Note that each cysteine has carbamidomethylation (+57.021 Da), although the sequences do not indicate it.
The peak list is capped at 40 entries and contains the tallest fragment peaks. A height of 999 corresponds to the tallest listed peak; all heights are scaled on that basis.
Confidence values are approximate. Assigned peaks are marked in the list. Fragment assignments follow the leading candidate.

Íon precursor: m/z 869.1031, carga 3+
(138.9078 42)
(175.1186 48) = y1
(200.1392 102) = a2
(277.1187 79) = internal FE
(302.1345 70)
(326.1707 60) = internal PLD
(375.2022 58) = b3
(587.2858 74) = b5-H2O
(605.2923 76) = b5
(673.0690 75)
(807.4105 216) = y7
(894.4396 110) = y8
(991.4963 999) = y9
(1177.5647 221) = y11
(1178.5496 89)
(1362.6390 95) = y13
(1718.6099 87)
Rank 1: NLFETLPLDSIGQGEPSAYGNINR
Confidence: probable
Bonds covered: 8 of 23; Protein: Xin actin-binding repeat-containing protein 1 (Xirp1, O70373); Residues: 447-470; Protein's organism: Mus musculus; Observed mass: 2604.287 Da; Stretches of unproven order: N1-F3, E4-T5, L6-I11, G12-Q13, G14-E15, A18-N23

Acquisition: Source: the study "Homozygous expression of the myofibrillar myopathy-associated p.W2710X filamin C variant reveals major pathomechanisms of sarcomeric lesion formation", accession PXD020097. Sampled organism(s): Mus musculus. The sample: material: soleus muscle fiber sarcoplasm, laser-microdissected; extract: tryptic digest. Protease for the digest: trypsin. Instrument used: Q Exactive.